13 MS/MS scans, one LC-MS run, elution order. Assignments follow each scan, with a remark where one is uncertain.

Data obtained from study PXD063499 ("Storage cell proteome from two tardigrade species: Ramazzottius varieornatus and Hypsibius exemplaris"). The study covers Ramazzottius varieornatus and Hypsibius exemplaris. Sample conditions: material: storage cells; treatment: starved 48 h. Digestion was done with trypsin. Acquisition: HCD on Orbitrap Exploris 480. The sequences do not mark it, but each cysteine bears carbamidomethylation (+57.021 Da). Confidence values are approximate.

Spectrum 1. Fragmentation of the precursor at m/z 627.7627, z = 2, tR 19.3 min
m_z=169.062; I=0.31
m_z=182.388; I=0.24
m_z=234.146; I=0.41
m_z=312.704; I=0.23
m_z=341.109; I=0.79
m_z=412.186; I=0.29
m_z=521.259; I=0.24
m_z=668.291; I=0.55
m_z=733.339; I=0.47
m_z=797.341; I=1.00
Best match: EGGDVEM(ox)TDASK [probable]
Mods: oxidation on M7 | Precursor error: +2.1 ppm | Matched intensity: 83% | Protein: Uncharacterized protein (BV898_01301, A0A1W0XB17)
Fragment assignments:
m_z=169.062; I=0.31; id=b2-H2O
m_z=182.388; I=0.24; id=none
m_z=234.146; I=0.41; id=y2
m_z=312.704; I=0.23; id=none
m_z=341.109; I=0.79; id=b4-H2O
m_z=412.186; I=0.29; id=none
m_z=521.259; I=0.24; id=y5
m_z=668.291; I=0.55; id=y6
m_z=733.339; I=0.47; id=y7-CH4SO
m_z=797.341; I=1.00; id=y7

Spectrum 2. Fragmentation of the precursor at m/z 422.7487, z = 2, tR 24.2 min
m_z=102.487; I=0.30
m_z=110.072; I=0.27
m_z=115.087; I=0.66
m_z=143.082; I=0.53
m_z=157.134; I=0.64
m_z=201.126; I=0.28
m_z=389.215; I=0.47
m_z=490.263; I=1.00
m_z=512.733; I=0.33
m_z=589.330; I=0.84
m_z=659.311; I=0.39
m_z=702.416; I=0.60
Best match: AALVTGANK [probable]
Mods: none | Precursor error: +1.7 ppm | Matched intensity: 65%
Fragment assignments:
m_z=102.487; I=0.30; id=none
m_z=110.072; I=0.27; id=none
m_z=115.087; I=0.66; id=a2
m_z=143.082; I=0.53; id=b2
m_z=157.134; I=0.64; id=none
m_z=201.126; I=0.28; id=none
m_z=389.215; I=0.47; id=y4
m_z=490.263; I=1.00; id=y5
m_z=512.733; I=0.33; id=none
m_z=589.330; I=0.84; id=y6
m_z=659.311; I=0.39; id=none
m_z=702.416; I=0.60; id=y7

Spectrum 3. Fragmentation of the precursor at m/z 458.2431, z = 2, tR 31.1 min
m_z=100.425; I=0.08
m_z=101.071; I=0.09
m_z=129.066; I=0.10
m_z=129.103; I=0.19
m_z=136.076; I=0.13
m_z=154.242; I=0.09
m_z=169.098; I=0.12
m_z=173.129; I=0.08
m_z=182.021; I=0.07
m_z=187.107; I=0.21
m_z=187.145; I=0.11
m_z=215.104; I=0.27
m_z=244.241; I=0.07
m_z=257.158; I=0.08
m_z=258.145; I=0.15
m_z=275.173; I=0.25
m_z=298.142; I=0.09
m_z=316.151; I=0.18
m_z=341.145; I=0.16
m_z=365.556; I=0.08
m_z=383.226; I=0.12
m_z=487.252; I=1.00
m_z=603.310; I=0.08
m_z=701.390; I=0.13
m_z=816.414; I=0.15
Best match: VDTIPDQK [probable]
Mods: none | Precursor error: +0.8 ppm | Matched intensity: 70% | Protein: Secreted protein (BV898_08345, A0A1W0WQV0)
Fragment assignments:
m_z=100.425; I=0.08; id=none
m_z=101.071; I=0.09; id=imm Q
m_z=129.066; I=0.10; id=none
m_z=129.103; I=0.19; id=y1-H2O
m_z=136.076; I=0.13; id=none
m_z=154.242; I=0.09; id=none
m_z=169.098; I=0.12; id=none
m_z=173.129; I=0.08; id=none
m_z=182.021; I=0.07; id=none
m_z=187.107; I=0.21; id=a2
m_z=187.145; I=0.11; id=none
m_z=215.104; I=0.27; id=b2
m_z=244.241; I=0.07; id=none
m_z=257.158; I=0.08; id=none
m_z=258.145; I=0.15; id=y2-NH3
m_z=275.173; I=0.25; id=y2
m_z=298.142; I=0.09; id=b3-H2O
m_z=316.151; I=0.18; id=b3
m_z=341.145; I=0.16; id=internal PDQ
m_z=365.556; I=0.08; id=none
m_z=383.226; I=0.12; id=none
m_z=487.252; I=1.00; id=y4
m_z=603.310; I=0.08; id=none
m_z=701.390; I=0.13; id=y6
m_z=816.414; I=0.15; id=y7

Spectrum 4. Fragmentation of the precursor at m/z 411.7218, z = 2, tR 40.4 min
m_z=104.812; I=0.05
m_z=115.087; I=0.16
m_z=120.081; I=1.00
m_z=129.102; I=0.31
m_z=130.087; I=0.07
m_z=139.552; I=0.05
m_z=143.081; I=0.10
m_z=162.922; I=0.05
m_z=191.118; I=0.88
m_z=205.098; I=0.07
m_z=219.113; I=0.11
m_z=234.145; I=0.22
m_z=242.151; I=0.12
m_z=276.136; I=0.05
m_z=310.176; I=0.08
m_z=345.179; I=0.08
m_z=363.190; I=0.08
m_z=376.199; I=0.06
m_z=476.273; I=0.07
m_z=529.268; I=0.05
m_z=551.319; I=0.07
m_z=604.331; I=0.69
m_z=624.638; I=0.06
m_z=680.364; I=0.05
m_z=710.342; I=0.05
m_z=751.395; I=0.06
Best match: AFGAIESK [probable]
Mods: none | Precursor error: +0.9 ppm | Matched intensity: 83% | Protein: Vinculin (BV898_04810, A0A1W0X1J7)
Fragment assignments:
m_z=104.812; I=0.05; id=none
m_z=115.087; I=0.16; id=none
m_z=120.081; I=1.00; id=imm F
m_z=129.102; I=0.31; id=y1-H2O
m_z=130.087; I=0.07; id=y1-NH3
m_z=139.552; I=0.05; id=none
m_z=143.081; I=0.10; id=none
m_z=162.922; I=0.05; id=none
m_z=191.118; I=0.88; id=a2
m_z=205.098; I=0.07; id=internal FG
m_z=219.113; I=0.11; id=b2
m_z=234.145; I=0.22; id=y2
m_z=242.151; I=0.12; id=internal GAI
m_z=276.136; I=0.05; id=b3
m_z=310.176; I=0.08; id=none
m_z=345.179; I=0.08; id=y3-H2O
m_z=363.190; I=0.08; id=y3
m_z=376.199; I=0.06; id=y7²⁺
m_z=476.273; I=0.07; id=y4
m_z=529.268; I=0.05; id=none
m_z=551.319; I=0.07; id=none
m_z=604.331; I=0.69; id=y6
m_z=624.638; I=0.06; id=none
m_z=680.364; I=0.05; id=none
m_z=710.342; I=0.05; id=none
m_z=751.395; I=0.06; id=y7

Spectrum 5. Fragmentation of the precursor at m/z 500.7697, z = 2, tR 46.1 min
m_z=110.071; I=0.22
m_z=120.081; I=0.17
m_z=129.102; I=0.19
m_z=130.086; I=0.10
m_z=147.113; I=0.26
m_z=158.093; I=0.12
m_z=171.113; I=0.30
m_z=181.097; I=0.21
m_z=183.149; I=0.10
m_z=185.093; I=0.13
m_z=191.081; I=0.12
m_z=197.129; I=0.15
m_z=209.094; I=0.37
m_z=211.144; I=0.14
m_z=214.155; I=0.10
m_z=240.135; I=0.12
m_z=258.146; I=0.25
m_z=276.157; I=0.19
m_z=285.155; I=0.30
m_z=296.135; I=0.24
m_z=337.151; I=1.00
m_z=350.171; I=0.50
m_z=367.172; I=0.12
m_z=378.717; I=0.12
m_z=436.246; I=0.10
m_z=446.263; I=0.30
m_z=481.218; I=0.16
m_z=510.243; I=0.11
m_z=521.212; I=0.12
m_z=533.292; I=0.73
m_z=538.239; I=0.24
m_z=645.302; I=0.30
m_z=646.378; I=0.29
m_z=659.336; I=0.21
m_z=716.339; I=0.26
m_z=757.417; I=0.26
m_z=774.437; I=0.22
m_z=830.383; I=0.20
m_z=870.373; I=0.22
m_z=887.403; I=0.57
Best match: EPQLSGIEK [secure]
Mods: none | Precursor error: +1.2 ppm | Matched intensity: 48% | Protein: Cystatin domain-containing protein (BV898_15237, A0A9X6NA92)
Fragment assignments:
m_z=110.071; I=0.22; id=none
m_z=120.081; I=0.17; id=none
m_z=129.102; I=0.19; id=y1-H2O
m_z=130.086; I=0.10; id=y1-NH3
m_z=147.113; I=0.26; id=y1
m_z=158.093; I=0.12; id=none
m_z=171.113; I=0.30; id=internal GI
m_z=181.097; I=0.21; id=none
m_z=183.149; I=0.10; id=none
m_z=185.093; I=0.13; id=none
m_z=191.081; I=0.12; id=none
m_z=197.129; I=0.15; id=none
m_z=209.094; I=0.37; id=b2-H2O
m_z=211.144; I=0.14; id=none
m_z=214.155; I=0.10; id=none
m_z=240.135; I=0.12; id=none
m_z=258.146; I=0.25; id=y2-H2O
m_z=276.157; I=0.19; id=y2
m_z=285.155; I=0.30; id=none
m_z=296.135; I=0.24; id=none
m_z=337.151; I=1.00; id=b3-H2O
m_z=350.171; I=0.50; id=none
m_z=367.172; I=0.12; id=none
m_z=378.717; I=0.12; id=y7-H2O²⁺
m_z=436.246; I=0.10; id=y8²⁺
m_z=446.263; I=0.30; id=y4
m_z=481.218; I=0.16; id=none
m_z=510.243; I=0.11; id=none
m_z=521.212; I=0.12; id=none
m_z=533.292; I=0.73; id=y5
m_z=538.239; I=0.24; id=none
m_z=645.302; I=0.30; id=none
m_z=646.378; I=0.29; id=y6
m_z=659.336; I=0.21; id=none
m_z=716.339; I=0.26; id=none
m_z=757.417; I=0.26; id=y7-NH3
m_z=774.437; I=0.22; id=y7
m_z=830.383; I=0.20; id=none
m_z=870.373; I=0.22; id=none
m_z=887.403; I=0.57; id=none

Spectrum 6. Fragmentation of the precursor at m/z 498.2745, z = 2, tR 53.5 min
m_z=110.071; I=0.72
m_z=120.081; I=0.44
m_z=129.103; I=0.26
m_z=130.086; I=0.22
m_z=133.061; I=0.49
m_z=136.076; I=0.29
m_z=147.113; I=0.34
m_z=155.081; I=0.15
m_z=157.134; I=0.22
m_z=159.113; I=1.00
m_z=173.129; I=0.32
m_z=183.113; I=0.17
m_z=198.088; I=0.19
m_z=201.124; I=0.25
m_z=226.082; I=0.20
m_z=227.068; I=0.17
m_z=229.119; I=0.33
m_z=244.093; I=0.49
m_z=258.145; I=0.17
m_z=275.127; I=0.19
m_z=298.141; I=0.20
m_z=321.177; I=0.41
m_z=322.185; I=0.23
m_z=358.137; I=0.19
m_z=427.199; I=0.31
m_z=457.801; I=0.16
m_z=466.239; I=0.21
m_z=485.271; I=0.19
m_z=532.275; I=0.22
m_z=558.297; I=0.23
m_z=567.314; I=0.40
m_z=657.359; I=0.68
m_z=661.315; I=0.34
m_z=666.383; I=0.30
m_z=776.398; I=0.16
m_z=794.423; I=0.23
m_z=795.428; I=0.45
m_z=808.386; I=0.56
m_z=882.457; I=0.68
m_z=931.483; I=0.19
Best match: LSEVFVSSK [secure]
Mods: none | Precursor error: +0.9 ppm | Matched intensity: 40% | Protein: Threonine synthase-like 2 (BV898_10043, A0A1W0WKQ2)
Fragment assignments:
m_z=110.071; I=0.72; id=none
m_z=120.081; I=0.44; id=imm F
m_z=129.103; I=0.26; id=y1-H2O
m_z=130.086; I=0.22; id=y1-NH3
m_z=133.061; I=0.49; id=none
m_z=136.076; I=0.29; id=none
m_z=147.113; I=0.34; id=y1
m_z=155.081; I=0.15; id=none
m_z=157.134; I=0.22; id=none
m_z=159.113; I=1.00; id=none
m_z=173.129; I=0.32; id=a2
m_z=183.113; I=0.17; id=b2-H2O
m_z=198.088; I=0.19; id=none
m_z=201.124; I=0.25; id=b2
m_z=226.082; I=0.20; id=none
m_z=227.068; I=0.17; id=none
m_z=229.119; I=0.33; id=none
m_z=244.093; I=0.49; id=none
m_z=258.145; I=0.17; id=none
m_z=275.127; I=0.19; id=none
m_z=298.141; I=0.20; id=none
m_z=321.177; I=0.41; id=y3
m_z=322.185; I=0.23; id=none
m_z=358.137; I=0.19; id=none
m_z=427.199; I=0.31; id=none
m_z=457.801; I=0.16; id=none
m_z=466.239; I=0.21; id=none
m_z=485.271; I=0.19; id=none
m_z=532.275; I=0.22; id=none
m_z=558.297; I=0.23; id=b5-H2O
m_z=567.314; I=0.40; id=y5
m_z=657.359; I=0.68; id=b6-H2O
m_z=661.315; I=0.34; id=none
m_z=666.383; I=0.30; id=y6
m_z=776.398; I=0.16; id=none
m_z=794.423; I=0.23; id=none
m_z=795.428; I=0.45; id=y7
m_z=808.386; I=0.56; id=none
m_z=882.457; I=0.68; id=y8
m_z=931.483; I=0.19; id=none

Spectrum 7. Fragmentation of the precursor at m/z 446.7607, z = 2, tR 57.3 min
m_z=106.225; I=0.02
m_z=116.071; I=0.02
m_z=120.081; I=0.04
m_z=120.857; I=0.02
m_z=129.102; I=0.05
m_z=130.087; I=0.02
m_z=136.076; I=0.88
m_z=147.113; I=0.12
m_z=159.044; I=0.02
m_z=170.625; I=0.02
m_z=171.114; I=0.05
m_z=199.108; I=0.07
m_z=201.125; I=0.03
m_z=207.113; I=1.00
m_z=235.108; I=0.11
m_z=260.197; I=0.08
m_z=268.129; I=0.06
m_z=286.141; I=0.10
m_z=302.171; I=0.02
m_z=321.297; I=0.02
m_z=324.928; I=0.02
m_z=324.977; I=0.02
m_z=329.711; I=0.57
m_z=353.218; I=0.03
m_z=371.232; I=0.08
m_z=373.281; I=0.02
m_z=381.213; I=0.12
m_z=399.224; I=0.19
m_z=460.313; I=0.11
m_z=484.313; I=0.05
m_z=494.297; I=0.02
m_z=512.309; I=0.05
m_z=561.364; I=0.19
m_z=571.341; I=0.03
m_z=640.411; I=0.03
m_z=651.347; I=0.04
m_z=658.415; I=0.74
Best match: AYPTSILK [probable]
Mods: none | Precursor error: +0.3 ppm | Matched intensity: 89%
Fragment assignments:
m_z=106.225; I=0.02; id=none
m_z=116.071; I=0.02; id=none
m_z=120.081; I=0.04; id=none
m_z=120.857; I=0.02; id=none
m_z=129.102; I=0.05; id=y1-H2O
m_z=130.087; I=0.02; id=y1-NH3
m_z=136.076; I=0.88; id=imm Y
m_z=147.113; I=0.12; id=y1
m_z=159.044; I=0.02; id=none
m_z=170.625; I=0.02; id=none
m_z=171.114; I=0.05; id=internal PT-CO
m_z=199.108; I=0.07; id=internal PT
m_z=201.125; I=0.03; id=internal SI
m_z=207.113; I=1.00; id=a2
m_z=235.108; I=0.11; id=b2
m_z=260.197; I=0.08; id=y2
m_z=268.129; I=0.06; id=internal PTS-H2O
m_z=286.141; I=0.10; id=internal PTS
m_z=302.171; I=0.02; id=internal TSI
m_z=321.297; I=0.02; id=none
m_z=324.928; I=0.02; id=none
m_z=324.977; I=0.02; id=none
m_z=329.711; I=0.57; id=y6²⁺
m_z=353.218; I=0.03; id=none
m_z=371.232; I=0.08; id=none
m_z=373.281; I=0.02; id=y3
m_z=381.213; I=0.12; id=none
m_z=399.224; I=0.19; id=internal PTSI
m_z=460.313; I=0.11; id=y4
m_z=484.313; I=0.05; id=none
m_z=494.297; I=0.02; id=none
m_z=512.309; I=0.05; id=internal PTSIL
m_z=561.364; I=0.19; id=y5
m_z=571.341; I=0.03; id=none
m_z=640.411; I=0.03; id=y6-H2O
m_z=651.347; I=0.04; id=none
m_z=658.415; I=0.74; id=y6

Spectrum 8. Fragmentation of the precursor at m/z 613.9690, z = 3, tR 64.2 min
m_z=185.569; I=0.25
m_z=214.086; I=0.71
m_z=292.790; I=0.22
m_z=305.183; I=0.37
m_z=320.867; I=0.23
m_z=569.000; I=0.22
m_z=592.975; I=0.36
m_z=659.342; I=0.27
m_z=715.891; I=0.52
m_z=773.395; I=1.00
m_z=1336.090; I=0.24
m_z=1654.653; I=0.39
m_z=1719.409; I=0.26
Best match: FM(ox)DIELGRDNNITTGK [probable]
Mods: oxidation on M2 | Precursor error: +1.0 ppm | Matched intensity: 43% | Protein: CTP synthase (BV898_00245, A0A1W0XFI7)
Fragment assignments:
m_z=185.569; I=0.25; id=none
m_z=214.086; I=0.71; id=none
m_z=292.790; I=0.22; id=none
m_z=305.183; I=0.37; id=y3
m_z=320.867; I=0.23; id=none
m_z=569.000; I=0.22; id=none
m_z=592.975; I=0.36; id=none
m_z=659.342; I=0.27; id=y12²⁺
m_z=715.891; I=0.52; id=y13²⁺
m_z=773.395; I=1.00; id=y14²⁺
m_z=1336.090; I=0.24; id=none
m_z=1654.653; I=0.39; id=none
m_z=1719.409; I=0.26; id=none

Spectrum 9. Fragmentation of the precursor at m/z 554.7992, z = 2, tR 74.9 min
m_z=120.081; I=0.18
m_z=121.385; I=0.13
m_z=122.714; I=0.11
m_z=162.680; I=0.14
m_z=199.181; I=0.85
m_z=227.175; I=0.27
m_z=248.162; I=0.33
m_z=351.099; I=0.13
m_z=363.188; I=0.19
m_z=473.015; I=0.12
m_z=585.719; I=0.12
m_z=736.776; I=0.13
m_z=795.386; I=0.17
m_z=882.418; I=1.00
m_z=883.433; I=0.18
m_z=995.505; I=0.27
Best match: ILSFDAVDTK [probable]
Mods: none | Precursor error: +2.4 ppm | Matched intensity: 75% | Protein: Nodal modulator 3 (BV898_09944, A0A1W0WL08)
Fragment assignments:
m_z=120.081; I=0.18; id=imm F
m_z=121.385; I=0.13; id=none
m_z=122.714; I=0.11; id=none
m_z=162.680; I=0.14; id=none
m_z=199.181; I=0.85; id=a2
m_z=227.175; I=0.27; id=b2
m_z=248.162; I=0.33; id=y2
m_z=351.099; I=0.13; id=none
m_z=363.188; I=0.19; id=y3
m_z=473.015; I=0.12; id=none
m_z=585.719; I=0.12; id=none
m_z=736.776; I=0.13; id=none
m_z=795.386; I=0.17; id=y7
m_z=882.418; I=1.00; id=y8
m_z=883.433; I=0.18; id=none
m_z=995.505; I=0.27; id=y9

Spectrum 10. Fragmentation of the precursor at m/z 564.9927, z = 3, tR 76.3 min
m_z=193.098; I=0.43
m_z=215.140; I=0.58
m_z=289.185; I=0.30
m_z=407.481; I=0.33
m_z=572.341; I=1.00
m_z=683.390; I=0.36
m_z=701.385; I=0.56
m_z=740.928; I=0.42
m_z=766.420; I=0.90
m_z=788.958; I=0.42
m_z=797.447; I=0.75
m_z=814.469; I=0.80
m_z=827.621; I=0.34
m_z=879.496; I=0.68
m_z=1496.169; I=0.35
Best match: VNGRPLELLEPQSLK [probable]
Mods: none | Precursor error: -0.4 ppm | Matched intensity: 57% | Protein: Small ribosomal subunit protein uS9 (BV898_07818, A0A1W0WS97)
Fragment assignments:
m_z=193.098; I=0.43; id=none
m_z=215.140; I=0.58; id=none
m_z=289.185; I=0.30; id=none
m_z=407.481; I=0.33; id=none
m_z=572.341; I=1.00; id=y5
m_z=683.390; I=0.36; id=none
m_z=701.385; I=0.56; id=y6
m_z=740.928; I=0.42; id=none
m_z=766.420; I=0.90; id=b7
m_z=788.958; I=0.42; id=none
m_z=797.447; I=0.75; id=y14²⁺
m_z=814.469; I=0.80; id=y7
m_z=827.621; I=0.34; id=none
m_z=879.496; I=0.68; id=b8
m_z=1496.169; I=0.35; id=none

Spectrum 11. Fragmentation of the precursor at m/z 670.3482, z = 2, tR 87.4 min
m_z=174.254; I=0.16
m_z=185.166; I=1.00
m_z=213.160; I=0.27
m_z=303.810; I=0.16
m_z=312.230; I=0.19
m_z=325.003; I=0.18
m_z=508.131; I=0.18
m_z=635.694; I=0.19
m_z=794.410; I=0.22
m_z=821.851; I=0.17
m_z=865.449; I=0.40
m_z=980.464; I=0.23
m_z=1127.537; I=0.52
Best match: IVFDAGQSVFEK [uncertain]; else LVFDAGQSVFEK [uncertain]
The sequence fits with Ile and with Leu.
Fragment assignments (first sequence):
m_z=174.254; I=0.16; id=none
m_z=185.166; I=1.00; id=a2
m_z=213.160; I=0.27; id=b2
m_z=303.810; I=0.16; id=none
m_z=312.230; I=0.19; id=none
m_z=325.003; I=0.18; id=none
m_z=508.131; I=0.18; id=none
m_z=635.694; I=0.19; id=none
m_z=794.410; I=0.22; id=y7
m_z=821.851; I=0.17; id=none
m_z=865.449; I=0.40; id=y8
m_z=980.464; I=0.23; id=y9
m_z=1127.537; I=0.52; id=y10

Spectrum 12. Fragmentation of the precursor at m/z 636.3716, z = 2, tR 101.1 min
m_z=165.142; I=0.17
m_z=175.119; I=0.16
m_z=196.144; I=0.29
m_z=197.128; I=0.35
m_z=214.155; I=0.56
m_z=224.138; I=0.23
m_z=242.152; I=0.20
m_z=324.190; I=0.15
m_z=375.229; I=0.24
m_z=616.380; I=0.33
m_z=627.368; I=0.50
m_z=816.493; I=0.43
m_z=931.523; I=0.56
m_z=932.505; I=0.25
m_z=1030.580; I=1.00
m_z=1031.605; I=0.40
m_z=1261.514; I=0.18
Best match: QIVDSLLQSIR [probable]
Mods: none | Precursor error: +3.3 ppm | Matched intensity: 73% | Protein: Apolipoprotein B-100 (BV898_00099, A0A1W0XEP6)
Fragment assignments:
m_z=165.142; I=0.17; id=none
m_z=175.119; I=0.16; id=y1
m_z=196.144; I=0.29; id=none
m_z=197.128; I=0.35; id=none
m_z=214.155; I=0.56; id=a2
m_z=224.138; I=0.23; id=b2-H2O
m_z=242.152; I=0.20; id=b2
m_z=324.190; I=0.15; id=b3-NH3
m_z=375.229; I=0.24; id=y3
m_z=616.380; I=0.33; id=y5
m_z=627.368; I=0.50; id=precursor-H2O²⁺
m_z=816.493; I=0.43; id=y7
m_z=931.523; I=0.56; id=y8
m_z=932.505; I=0.25; id=none
m_z=1030.580; I=1.00; id=y9
m_z=1031.605; I=0.40; id=none
m_z=1261.514; I=0.18; id=none

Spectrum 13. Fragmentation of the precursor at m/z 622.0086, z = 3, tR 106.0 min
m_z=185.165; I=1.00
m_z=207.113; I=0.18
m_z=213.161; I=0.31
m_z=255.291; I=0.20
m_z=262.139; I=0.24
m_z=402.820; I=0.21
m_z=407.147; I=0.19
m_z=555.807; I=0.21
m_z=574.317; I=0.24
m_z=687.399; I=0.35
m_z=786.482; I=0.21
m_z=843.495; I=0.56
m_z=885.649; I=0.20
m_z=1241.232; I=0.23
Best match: IVSFDGVTTTGVIQAIDK [probable]
Mods: none | Precursor error: +2.7 ppm | Matched intensity: 67% | Protein: FAS1 domain-containing protein (BV898_11321, A0A1W0WH06)
Fragment assignments:
m_z=185.165; I=1.00; id=a2
m_z=207.113; I=0.18; id=none
m_z=213.161; I=0.31; id=b2
m_z=255.291; I=0.20; id=none
m_z=262.139; I=0.24; id=y2
m_z=402.820; I=0.21; id=none
m_z=407.147; I=0.19; id=none
m_z=555.807; I=0.21; id=none
m_z=574.317; I=0.24; id=y5
m_z=687.399; I=0.35; id=y6
m_z=786.482; I=0.21; id=y7
m_z=843.495; I=0.56; id=y8
m_z=885.649; I=0.20; id=none
m_z=1241.232; I=0.23; id=none